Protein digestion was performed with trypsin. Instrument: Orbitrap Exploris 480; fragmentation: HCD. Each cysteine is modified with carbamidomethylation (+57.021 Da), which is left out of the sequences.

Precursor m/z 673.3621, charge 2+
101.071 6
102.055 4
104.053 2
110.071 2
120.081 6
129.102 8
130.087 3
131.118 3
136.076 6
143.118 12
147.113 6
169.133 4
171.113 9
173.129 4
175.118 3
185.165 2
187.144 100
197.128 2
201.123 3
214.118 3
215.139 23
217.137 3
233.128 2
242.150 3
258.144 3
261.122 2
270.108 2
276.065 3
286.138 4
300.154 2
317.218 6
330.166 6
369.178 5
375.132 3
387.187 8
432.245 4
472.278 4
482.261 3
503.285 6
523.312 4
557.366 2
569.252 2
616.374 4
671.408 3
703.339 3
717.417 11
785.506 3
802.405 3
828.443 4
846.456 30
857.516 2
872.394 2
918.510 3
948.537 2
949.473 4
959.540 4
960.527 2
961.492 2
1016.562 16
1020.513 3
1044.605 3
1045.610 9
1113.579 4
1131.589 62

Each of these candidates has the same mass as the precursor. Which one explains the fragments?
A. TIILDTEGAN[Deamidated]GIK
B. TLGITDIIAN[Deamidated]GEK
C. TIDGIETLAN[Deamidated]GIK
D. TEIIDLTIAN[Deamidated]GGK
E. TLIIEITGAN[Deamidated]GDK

Pick C, TIDGIETLAN[Deamidated]GIK. For the b and y ions, the match counts are 6 for A, 4 for B, 12 for C, 1 for D and 3 for E.

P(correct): 99%
Fragment matches:
E immonium: 102.055
y1-H2O: 129.102
y1-NH3: 130.087
int. GI-CO: 143.118
y1: 147.113
int. GI: 171.113
a2: 187.144
b2-H2O: 197.128
b2: 215.139
int. IDG: 286.138
int. GIE: 300.154
y3: 317.218
b3: 330.166
b4-H2O: 369.178
b4: 387.187
y4: 432.245
b5-H2O: 482.261
y5: 503.285
y7: 717.417
y8-H2O: 828.443
y8: 846.456
y9: 959.540
y10: 1016.562
y11-H2O: 1113.579
y11: 1131.589